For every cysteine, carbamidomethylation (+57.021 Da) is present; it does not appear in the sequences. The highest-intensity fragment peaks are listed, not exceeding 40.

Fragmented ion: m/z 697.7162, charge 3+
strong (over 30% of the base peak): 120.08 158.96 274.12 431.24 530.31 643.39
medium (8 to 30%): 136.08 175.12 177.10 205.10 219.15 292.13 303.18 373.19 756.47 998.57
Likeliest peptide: GFSVVLFNTQNQLLVQQR (confidence 0.99)
PTMs: none
Explained intensity: 85%
Neutral mass: 2090.127 Da
Residues whose order the peaks leave open: G1-F2, V4-Q10, N11-Q12
Assigned peaks: 120.08 [imm(F)]; 643.39 [y5]; 530.31 [y4]; 274.12 [b3-18]; 431.24 [y3]; 177.10 [a2]; 756.47 [y6]; 292.13 [b3]; 175.12 [y1]; 998.57 [y8]; 205.10 [b2]; 303.18 [y2]; 373.19 [b4-18]

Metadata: Sample origin: Rattus norvegicus. Sample details: method: nanoLC-MS/MS, data-dependent acquisition, label-free. Protein cleavage by trypsin.